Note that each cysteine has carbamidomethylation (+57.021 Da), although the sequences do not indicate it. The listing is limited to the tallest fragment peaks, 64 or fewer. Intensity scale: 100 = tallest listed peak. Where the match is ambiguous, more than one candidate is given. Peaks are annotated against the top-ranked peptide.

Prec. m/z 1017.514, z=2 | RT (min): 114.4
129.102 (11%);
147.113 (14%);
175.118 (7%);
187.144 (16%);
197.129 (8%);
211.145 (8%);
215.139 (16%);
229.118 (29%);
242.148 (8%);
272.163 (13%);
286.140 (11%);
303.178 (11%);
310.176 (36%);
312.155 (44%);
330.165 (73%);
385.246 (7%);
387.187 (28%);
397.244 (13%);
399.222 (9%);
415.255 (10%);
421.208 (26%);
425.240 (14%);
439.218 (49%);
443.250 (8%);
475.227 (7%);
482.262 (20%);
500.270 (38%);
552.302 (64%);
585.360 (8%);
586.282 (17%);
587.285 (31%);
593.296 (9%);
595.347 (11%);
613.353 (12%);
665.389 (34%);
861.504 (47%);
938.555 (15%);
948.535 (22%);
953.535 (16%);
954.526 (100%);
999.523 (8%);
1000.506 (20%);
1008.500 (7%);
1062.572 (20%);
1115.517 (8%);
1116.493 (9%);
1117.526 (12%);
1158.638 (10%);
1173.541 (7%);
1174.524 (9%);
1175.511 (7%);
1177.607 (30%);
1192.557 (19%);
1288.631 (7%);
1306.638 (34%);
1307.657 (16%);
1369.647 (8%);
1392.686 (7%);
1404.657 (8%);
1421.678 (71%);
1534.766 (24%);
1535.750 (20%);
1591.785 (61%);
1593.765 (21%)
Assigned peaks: 129.102: y1-H2O, 147.113: y1, 187.144: int. TL-CO, 197.129: int. PV, 215.139: int. TL, 229.118: b2, 272.163: int. TLG, 286.140: int. GLD, 310.176: y2, 312.155: b3-H2O, 330.165: b3, 385.246: int. TLGL, 387.187: int. DTLG, 397.244: int. SPVI, 399.222: int. LGLD, 415.255: a4, 421.208: y3-H2O, 425.240: b4-H2O, 439.218: y3, 443.250: b4, 482.262: b5-H2O, 500.270: b5, 552.302: y4, 585.360: a6, 595.347: b6-H2O, 613.353: b6, 665.389: y5, 861.504: y7, 948.535: y8, 1008.500: precursor-H2O++, 1062.572: y9, 1177.607: y10, 1288.631: y11-H2O, 1306.638: y11, 1369.647: b13, 1404.657: y12-NH3, 1421.678: y12, 1534.766: y13, 1591.785: y14
Peptide candidates:
- IDTLGLDEDNSPVIIEYK: 99%
Modifications: none | Formula: C90H144N20O33 | Monoisotopic mass: 2033.0205 Da | Matched intensity: 70% | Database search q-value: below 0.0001 | Protein's organism: Rhizobium johnstonii | Stretches of unproven order: I1-D2, P12-V13

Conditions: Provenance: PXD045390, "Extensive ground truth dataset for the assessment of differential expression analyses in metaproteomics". Cleavage enzyme: trypsin. Fragment spectra were generated by HCD and measured on Orbitrap Exploris 480.